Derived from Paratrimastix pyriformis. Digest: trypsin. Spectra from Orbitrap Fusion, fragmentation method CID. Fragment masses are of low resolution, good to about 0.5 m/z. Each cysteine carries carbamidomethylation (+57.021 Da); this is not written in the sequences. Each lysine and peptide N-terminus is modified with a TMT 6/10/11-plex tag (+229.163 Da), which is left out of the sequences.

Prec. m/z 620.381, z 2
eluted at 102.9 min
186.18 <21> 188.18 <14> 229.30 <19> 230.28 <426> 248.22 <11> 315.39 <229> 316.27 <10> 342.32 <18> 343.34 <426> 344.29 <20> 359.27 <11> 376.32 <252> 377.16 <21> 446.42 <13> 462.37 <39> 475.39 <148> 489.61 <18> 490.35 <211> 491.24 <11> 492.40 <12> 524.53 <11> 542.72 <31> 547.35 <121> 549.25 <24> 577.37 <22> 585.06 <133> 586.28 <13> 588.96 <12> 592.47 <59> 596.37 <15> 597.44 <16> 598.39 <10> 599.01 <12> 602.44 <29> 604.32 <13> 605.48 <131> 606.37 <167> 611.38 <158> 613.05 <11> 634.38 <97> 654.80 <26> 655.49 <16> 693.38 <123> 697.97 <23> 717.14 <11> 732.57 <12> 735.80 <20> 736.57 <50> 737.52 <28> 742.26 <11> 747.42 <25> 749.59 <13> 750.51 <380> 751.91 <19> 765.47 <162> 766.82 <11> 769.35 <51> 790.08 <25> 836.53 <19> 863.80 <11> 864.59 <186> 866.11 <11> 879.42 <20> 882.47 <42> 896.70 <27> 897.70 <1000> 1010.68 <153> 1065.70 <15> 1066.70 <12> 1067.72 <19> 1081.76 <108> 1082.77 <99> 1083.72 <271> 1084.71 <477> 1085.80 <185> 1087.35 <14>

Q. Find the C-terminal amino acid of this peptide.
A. K = lysine.

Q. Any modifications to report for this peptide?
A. The answer is no.

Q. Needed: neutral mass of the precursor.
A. 1238.747 Da, obtained as 2 × (m/z − 1.00728).

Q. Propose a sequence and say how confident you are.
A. IFGSMVK
Certainty: firm

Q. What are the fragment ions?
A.
315.39 a1
343.34 b1
376.32 y1
377.16 y1 iso1
462.37 a2
475.39 y2
490.35 b2
491.24 b2 iso1
547.35 b3
606.37 y3
611.38 prec-H2O++
634.38 b4
693.38 y4
747.42 b5-H2O
750.51 y5
765.47 b5
864.59 b6
897.70 y6